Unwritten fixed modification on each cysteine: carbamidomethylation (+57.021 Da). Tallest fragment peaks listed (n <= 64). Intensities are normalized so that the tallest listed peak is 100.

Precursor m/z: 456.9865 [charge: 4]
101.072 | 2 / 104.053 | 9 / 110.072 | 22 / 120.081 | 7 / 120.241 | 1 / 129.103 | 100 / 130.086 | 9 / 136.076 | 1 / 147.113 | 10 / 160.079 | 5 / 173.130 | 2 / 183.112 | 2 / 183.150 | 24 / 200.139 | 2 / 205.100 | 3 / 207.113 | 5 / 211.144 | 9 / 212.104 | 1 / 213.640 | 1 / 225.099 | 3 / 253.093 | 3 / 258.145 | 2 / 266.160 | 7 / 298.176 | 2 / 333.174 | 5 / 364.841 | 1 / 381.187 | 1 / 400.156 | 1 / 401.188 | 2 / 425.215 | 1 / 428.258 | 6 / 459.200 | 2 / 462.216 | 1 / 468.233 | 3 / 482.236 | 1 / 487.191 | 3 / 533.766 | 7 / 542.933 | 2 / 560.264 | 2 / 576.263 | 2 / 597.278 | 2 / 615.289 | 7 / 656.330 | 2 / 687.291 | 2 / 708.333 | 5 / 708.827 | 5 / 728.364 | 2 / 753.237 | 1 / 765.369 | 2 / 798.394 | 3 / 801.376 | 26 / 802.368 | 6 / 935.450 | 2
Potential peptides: {"AKPLSFDHKPQNEGEK": 0.99}
Modifications: none
Elemental formula: C80H125N23O26
Mass error: +0.2 ppm
Cleavages seen: 8 of 15
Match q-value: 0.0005
Residues whose order the peaks leave open: A1-K2, P3-L4, S5-D7, H8-K9, P10-Q11, G14-E15
Fragment annotation:
ion	m/z
y1	147.113
y3	333.174
y4	462.216
y5	576.263
y7	801.376
y7^2	401.188
y9^2	533.766
y12^2	708.333
b2	200.139
y1-H2O	129.103
y1-NH3	130.086
y2-H2O	258.145
y6-NH3	687.291
b2-NH3	183.112
int(PLS)	298.176
int(DHK)	381.187
int(SFDH)	487.191
Q immonium	101.072
H immonium	110.072
F immonium	120.081

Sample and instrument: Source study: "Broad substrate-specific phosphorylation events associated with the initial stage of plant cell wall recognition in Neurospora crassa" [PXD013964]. The sample is from Neurospora crassa. Conditions of this sample: strain: FGSC 2489; genotype: wild type; medium: Vogel's salts, pre-grown on 2% sucrose; treatment: D-galacturonic acid + L-rhamnose; dose: 1 mM each; time: 2 minute. The peptides result from digestion with trypsin. Instrument used: Q Exactive.